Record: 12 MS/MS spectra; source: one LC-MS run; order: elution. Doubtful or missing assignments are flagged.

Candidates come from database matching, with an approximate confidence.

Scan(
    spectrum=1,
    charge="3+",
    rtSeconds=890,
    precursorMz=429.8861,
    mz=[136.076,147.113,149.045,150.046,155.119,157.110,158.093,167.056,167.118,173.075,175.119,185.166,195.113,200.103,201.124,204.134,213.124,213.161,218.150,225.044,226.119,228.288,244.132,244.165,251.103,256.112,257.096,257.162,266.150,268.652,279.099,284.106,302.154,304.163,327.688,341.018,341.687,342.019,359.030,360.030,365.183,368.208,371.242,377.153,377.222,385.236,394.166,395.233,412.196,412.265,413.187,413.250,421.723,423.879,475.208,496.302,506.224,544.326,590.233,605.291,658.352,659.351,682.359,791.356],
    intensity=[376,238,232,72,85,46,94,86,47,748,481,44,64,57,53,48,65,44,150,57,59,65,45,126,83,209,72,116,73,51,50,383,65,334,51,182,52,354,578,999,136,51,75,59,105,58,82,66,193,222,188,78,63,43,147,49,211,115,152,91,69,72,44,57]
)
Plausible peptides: {"RPNKGEVSDER picked at isotope +1": "very high"}
Modified residues: none
Chemical formula: C51H87N19O20
Explained peaks: y1 = 175.119; y2 = 304.163; y4 = 506.224; y5 = 605.291; y7 = 791.356; b3 = 368.208; b4 = 496.302; b6 = 682.359; b6++ = 341.687; y1-H2O = 157.110; y1-NH3 = 158.093; b5-NH3++ = 268.652; parent-NH3+++ = 423.879

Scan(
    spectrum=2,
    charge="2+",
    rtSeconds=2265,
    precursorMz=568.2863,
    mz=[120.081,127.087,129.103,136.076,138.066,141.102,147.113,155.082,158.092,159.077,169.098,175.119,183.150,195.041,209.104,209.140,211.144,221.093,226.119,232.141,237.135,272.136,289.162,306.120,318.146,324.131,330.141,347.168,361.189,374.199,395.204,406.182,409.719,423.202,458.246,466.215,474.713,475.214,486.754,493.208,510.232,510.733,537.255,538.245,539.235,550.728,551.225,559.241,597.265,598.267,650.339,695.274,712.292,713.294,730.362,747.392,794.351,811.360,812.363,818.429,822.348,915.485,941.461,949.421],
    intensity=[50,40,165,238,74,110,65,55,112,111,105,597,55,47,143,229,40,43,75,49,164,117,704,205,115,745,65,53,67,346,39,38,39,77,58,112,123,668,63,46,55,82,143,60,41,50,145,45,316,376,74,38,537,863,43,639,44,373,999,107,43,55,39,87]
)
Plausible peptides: {"YGPAPLAHD(-18.01)GR": "very low"}
Explained peaks: y1 = 175.119; y2 = 232.141; y4 = 466.215; y5 = 537.255; y6 = 650.339; y7 = 747.392; y7++ = 374.199; y8 = 818.429; y8++ = 409.719; y9 = 915.485; y9++ = 458.246; y10++ = 486.754; b2 = 221.093; b3 = 318.146; y1-NH3 = 158.092; y7-NH3 = 730.362; b8-H2O++ = 395.204; internal GPA = 226.119; internal AHD(-18.01) = 306.120; imm. Y = 136.076

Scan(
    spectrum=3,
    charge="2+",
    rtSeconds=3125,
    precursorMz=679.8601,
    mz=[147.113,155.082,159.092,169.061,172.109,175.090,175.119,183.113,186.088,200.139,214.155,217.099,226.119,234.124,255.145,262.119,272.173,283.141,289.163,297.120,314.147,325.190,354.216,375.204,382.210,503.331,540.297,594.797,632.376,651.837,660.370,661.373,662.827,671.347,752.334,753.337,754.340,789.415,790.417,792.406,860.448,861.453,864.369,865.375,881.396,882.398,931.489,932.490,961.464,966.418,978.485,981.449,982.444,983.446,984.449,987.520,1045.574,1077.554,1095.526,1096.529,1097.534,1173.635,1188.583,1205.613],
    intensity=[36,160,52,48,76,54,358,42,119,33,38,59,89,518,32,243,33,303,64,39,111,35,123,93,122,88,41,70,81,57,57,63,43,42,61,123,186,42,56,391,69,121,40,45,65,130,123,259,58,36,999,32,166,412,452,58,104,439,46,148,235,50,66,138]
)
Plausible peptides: {"GQQIAAEGTVIDR picked at isotope +1": "moderate"}
Explained peaks: y1 = 175.119; y6 = 660.370; y7 = 789.415; y8 = 860.448; y9 = 931.489; b2 = 186.088; b3 = 314.147; b2-NH3 = 169.061; b3-NH3 = 297.120; y6 iso1 = 661.373; y7 iso1 = 790.417; y8 iso1 = 861.453; y9 iso1 = 932.490

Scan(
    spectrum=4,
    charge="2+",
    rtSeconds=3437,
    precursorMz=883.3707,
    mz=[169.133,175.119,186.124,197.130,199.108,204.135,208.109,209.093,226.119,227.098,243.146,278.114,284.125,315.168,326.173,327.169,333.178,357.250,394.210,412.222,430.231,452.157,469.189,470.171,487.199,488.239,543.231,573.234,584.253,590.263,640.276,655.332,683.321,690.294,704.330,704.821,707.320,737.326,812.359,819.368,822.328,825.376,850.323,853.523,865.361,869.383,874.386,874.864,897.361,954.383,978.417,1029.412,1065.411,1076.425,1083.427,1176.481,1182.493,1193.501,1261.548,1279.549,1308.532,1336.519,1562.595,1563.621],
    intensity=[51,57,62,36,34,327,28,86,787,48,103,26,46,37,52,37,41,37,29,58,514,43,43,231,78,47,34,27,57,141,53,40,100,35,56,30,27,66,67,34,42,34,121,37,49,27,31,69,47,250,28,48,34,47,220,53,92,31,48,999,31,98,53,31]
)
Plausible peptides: {"C(+39.99)TNKPVEGC(+57.02)FC(+57.02)PEGK": "moderate"}
Explained peaks: y2 = 204.135; y3 = 333.178; y4 = 430.231; y5 = 590.263; y6 = 737.326; y7 = 897.361; y8 = 954.383; y9 = 1083.427; y10 = 1182.493; y11 = 1279.549; y11++ = 640.276; y12++ = 704.330; b4 = 487.199; b5 = 584.253; b6 = 683.321; b7 = 812.359; b8 = 869.383; b9 = 1029.412; b10 = 1176.481; b11 = 1336.519; b13 = 1562.595; y2-H2O = 186.124; y3-H2O = 315.168; y4-H2O = 412.222; y5-NH3 = 573.234; y9-H2O = 1065.411; y11-H2O = 1261.548; b4-H2O = 469.189; b4-NH3 = 470.171; parent-NH3++ = 874.864; internal PV-CO = 169.133; internal PV = 197.130; internal NK = 243.146; internal PEG = 284.125; internal PVE = 326.173; internal PVEGC(+57.02)F = 690.294

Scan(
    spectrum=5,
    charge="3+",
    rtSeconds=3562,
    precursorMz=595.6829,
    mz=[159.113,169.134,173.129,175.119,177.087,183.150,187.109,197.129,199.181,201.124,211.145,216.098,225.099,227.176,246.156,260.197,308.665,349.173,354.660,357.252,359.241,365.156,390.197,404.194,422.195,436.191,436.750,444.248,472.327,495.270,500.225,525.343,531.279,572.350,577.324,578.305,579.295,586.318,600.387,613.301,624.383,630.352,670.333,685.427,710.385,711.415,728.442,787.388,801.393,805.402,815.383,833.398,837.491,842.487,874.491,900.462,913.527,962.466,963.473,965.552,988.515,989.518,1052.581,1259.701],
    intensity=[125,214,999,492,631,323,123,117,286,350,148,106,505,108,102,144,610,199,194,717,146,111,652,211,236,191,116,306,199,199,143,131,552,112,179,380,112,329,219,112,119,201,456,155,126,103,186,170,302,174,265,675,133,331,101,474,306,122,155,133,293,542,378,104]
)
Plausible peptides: {"SLKPVPYNSIIKPAEK picked at isotope +1": "low"}
Explained peaks: y4 = 444.248; y5 = 572.350; y6 = 685.427; y11 = 1259.701; y11++ = 630.352; b2 = 201.124; b5 = 525.343; a2 = 173.129

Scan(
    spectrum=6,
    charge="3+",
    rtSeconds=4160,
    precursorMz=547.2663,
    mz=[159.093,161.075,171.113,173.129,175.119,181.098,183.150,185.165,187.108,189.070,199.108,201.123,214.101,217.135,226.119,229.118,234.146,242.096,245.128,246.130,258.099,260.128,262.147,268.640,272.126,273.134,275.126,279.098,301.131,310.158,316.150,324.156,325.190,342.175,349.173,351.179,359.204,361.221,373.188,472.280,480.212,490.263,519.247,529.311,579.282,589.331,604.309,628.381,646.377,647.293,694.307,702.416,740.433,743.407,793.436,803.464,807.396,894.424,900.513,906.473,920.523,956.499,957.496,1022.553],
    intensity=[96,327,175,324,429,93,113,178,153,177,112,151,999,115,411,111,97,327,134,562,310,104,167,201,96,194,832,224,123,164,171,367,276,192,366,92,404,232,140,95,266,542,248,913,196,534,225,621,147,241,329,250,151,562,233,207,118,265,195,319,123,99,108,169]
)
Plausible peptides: {"HHPFQVSIDVMSDK": "very high"}
Modified residues: none
Chemical formula: C72H110N20O22S
Explained peaks: y3 = 349.173; y4 = 480.212; y5 = 579.282; y6 = 694.307; y7 = 807.396; y8 = 894.424; b2 = 275.126; b4 = 519.247; b4++ = 260.128; b5++ = 324.156

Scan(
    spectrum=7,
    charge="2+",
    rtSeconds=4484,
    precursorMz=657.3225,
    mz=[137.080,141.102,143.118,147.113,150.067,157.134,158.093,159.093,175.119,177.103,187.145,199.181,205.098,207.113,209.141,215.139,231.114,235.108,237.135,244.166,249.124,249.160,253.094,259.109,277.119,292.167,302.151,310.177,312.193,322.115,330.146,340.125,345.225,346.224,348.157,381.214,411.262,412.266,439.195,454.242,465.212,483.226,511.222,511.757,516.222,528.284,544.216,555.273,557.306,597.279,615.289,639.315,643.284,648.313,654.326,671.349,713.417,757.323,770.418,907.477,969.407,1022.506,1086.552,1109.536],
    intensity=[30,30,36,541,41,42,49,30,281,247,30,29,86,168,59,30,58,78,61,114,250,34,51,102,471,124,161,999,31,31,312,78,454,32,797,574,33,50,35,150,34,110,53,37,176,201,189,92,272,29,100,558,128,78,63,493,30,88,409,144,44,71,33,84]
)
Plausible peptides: {"GFSDHVNPDGIR": "high"}
Modified residues: none
Chemical formula: C56H84N18O19
Source protein: beta-glucosidase (692627, Q86D78)
Explained peaks: y1 = 175.119; y3 = 345.225; y5 = 557.306; y6 = 671.349; y7 = 770.418; y8 = 907.477; y8++ = 454.242; y9 = 1022.506; y9++ = 511.757; y10 = 1109.536; y10++ = 555.273; b2 = 205.098; b5 = 544.216; b6 = 643.284; b7 = 757.323; b9 = 969.407; y1-NH3 = 158.093; y6-NH3 = 654.326; a2 = 177.103; a5 = 516.222; a6 = 615.289; parent-H2O++ = 648.313; internal SDH-H2O = 322.115; internal SDH = 340.125; internal SDHV = 439.195

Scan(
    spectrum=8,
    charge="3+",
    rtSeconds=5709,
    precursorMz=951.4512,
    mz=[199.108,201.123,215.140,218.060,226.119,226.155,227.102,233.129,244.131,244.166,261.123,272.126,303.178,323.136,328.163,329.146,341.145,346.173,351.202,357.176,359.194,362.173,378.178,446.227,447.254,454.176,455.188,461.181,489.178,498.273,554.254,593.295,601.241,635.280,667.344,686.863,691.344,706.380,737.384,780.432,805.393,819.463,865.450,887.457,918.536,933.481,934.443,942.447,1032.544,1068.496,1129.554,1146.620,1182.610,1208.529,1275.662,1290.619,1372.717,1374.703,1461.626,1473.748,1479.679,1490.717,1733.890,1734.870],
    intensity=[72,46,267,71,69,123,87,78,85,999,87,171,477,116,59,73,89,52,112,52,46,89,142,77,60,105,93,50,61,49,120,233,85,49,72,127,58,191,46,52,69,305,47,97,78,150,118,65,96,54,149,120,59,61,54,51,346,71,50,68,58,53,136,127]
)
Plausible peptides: {"DGVGC(+57.02)WNSNKPYTPENNVLIFSDPK picked at isotope +1": "very high"}
Modified residues: carbamidomethylation on C5
Chemical formula: C126H187N33O41S
Explained peaks: y2 = 244.166; y3 = 359.194; y4 = 446.227; y5 = 593.295; y6 = 706.380; y7 = 819.463; y8 = 918.536; y10 = 1146.620; y11 = 1275.662; y12 = 1372.717; y12++ = 686.863; y13++ = 737.384; y15 = 1733.890; y22++ = 1290.619; b3 = 272.126; b4 = 329.146; b5 = 489.178; y2-H2O = 226.155; b13-H2O = 1461.626; a3 = 244.131; a5 = 461.181; internal TP = 199.108; internal GC(+57.02) = 218.060; internal PE = 227.102; internal PY-CO = 233.129; internal PY = 261.123; internal PEN-H2O = 323.136; internal NNV = 328.163; internal PEN = 341.145; internal PYT = 362.173; internal PENN = 455.188; internal PENNVL = 667.344

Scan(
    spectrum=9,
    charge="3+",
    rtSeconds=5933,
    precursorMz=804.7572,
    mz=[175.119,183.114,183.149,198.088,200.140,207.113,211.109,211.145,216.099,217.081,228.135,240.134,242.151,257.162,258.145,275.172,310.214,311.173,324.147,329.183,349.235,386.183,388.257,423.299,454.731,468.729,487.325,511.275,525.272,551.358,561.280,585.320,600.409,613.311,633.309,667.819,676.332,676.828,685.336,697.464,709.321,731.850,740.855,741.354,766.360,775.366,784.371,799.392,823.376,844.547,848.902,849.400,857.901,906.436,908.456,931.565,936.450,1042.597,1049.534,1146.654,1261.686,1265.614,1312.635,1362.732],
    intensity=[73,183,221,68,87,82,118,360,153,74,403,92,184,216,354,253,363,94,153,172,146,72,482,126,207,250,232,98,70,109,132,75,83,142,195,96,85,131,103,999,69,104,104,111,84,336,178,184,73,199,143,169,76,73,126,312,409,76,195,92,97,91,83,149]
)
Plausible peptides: {"LNTFHWHITDSQSFPLVLQK picked at isotope +1": "very high"}
Modified residues: none
Chemical formula: C113H167N29O30
Explained peaks: y2 = 275.172; y3 = 388.257; y4 = 487.325; y5 = 600.409; y6 = 697.464; y6++ = 349.235; y8 = 931.565; y10 = 1146.654; y11 = 1261.686; y12 = 1362.732; b2 = 228.135; b3 = 329.183; b5 = 613.311; b6 = 799.392; b7 = 936.450; b7++ = 468.729; b8 = 1049.534; b8++ = 525.272; b10 = 1265.614; b10++ = 633.309; b11++ = 676.828; b12++ = 740.855; b13++ = 784.371; b14++ = 857.901; b15++ = 906.436; y2-H2O = 257.162; y2-NH3 = 258.145; y9-NH3 = 1042.597; b2-NH3 = 211.109; b3-H2O = 311.173; b11-H2O++ = 667.819; b12-H2O++ = 731.850; b13-H2O++ = 775.366; b14-H2O++ = 848.902; a2 = 200.140; a5 = 585.320; a7 = 908.456; internal PL-CO = 183.149; internal NT-H2O = 198.088; internal PL = 211.145; internal NT = 216.099; internal TD = 217.081; internal LQ = 242.151; internal PLV = 310.214; internal HW = 324.147; internal TFH = 386.183; internal PLVL = 423.299; internal PLVLQ = 551.358; b12++ iso1 = 741.354; b14-H2O++ iso1 = 849.400

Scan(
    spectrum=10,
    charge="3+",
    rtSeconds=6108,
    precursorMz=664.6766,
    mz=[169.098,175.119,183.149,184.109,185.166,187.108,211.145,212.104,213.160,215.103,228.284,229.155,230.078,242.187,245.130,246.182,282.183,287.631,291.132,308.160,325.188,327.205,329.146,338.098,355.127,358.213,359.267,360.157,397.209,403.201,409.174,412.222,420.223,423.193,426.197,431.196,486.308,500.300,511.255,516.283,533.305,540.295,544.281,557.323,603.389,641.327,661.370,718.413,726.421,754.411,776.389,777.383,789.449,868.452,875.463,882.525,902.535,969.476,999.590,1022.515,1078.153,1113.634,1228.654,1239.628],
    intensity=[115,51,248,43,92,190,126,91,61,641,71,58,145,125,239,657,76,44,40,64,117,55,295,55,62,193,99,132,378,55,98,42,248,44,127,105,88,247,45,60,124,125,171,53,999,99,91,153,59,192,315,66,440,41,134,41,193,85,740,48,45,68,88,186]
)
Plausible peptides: {"IVNPLC(+57.02)GSQFVDQLSGTR picked at isotope +1": "high"}
Modified residues: carbamidomethylation on C6
Chemical formula: C85H139N25O28S
Source protein: Uncharacterized protein (A0A8R1WMI8)
Explained peaks: y1 = 175.119; y4 = 420.223; y5 = 533.305; y6 = 661.370; y7 = 776.389; y8 = 875.463; y9 = 1022.515; b2 = 213.160; b3 = 327.205; b9 = 969.476; y4-NH3 = 403.201; y5-NH3 = 516.283; a2 = 185.166

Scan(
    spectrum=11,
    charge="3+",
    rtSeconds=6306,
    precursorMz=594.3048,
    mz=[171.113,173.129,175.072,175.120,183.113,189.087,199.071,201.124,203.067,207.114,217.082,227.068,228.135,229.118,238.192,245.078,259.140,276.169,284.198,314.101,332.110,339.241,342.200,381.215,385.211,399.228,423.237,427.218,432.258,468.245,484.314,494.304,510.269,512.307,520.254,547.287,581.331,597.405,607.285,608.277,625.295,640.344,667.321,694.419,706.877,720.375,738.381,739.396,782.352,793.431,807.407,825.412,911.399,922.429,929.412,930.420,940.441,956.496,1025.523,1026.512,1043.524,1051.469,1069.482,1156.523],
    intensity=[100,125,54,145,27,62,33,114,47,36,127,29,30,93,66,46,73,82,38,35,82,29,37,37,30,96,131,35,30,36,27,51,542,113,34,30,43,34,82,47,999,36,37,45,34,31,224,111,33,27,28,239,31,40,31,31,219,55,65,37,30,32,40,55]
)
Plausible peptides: {"(+42.01)-IKDLLSEDSLDSFTR": "high"}
Modified residues: acetylation on the N-terminus
Chemical formula: C77H125N19O29
Source protein: Serpin domain-containing protein (692573, A0A8R2R4K6)
Explained peaks: y1 = 175.120; y2 = 276.169; y3 = 423.237; y4 = 510.269; y5 = 625.295; y6 = 738.381; y7 = 825.412; y8 = 940.441; y9 = 1069.482; y10 = 1156.523; b2 = 284.198; b3 = 399.228; b4 = 512.307; b8 = 956.496; b9 = 1043.524; y2-NH3 = 259.140; y5-H2O = 607.285; y5-NH3 = 608.277; y6-H2O = 720.375; y7-H2O = 807.407; y8-H2O = 922.429; y9-H2O = 1051.469; b3-H2O = 381.215; b4-H2O = 494.304; b6-H2O = 694.419; b9-H2O = 1025.523; b9-NH3 = 1026.512; a4 = 484.314; internal LS-CO = 173.129; internal DS-CO = 175.072; internal LS-H2O = 183.113; internal SE-CO = 189.087; internal SE-H2O = 199.071; internal LS = 201.124; internal DS = 203.067; internal SE = 217.082; internal ED-H2O = 227.068; internal DL = 229.118; internal ED = 245.078; internal SED-H2O = 314.101; internal SED = 332.110

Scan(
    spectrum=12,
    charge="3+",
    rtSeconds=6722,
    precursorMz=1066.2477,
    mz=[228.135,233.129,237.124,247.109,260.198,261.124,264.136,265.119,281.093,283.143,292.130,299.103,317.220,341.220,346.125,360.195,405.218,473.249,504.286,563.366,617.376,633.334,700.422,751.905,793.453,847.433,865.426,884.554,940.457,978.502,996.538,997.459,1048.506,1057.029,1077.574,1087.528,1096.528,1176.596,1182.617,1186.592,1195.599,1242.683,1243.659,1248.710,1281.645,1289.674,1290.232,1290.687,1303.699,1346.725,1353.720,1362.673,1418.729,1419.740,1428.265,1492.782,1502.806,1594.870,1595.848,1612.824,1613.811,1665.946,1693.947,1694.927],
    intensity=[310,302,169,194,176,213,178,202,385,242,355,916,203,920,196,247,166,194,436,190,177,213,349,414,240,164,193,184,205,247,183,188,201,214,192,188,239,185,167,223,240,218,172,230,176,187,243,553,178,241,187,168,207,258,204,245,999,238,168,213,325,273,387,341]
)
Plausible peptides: unknown

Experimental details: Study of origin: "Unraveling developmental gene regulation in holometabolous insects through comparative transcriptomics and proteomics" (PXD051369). This one is from Bombyx mori. Proteins were subjected to digestion with trypsin. Fragmentation by HCD; spectra measured on Orbitrap Exploris 480.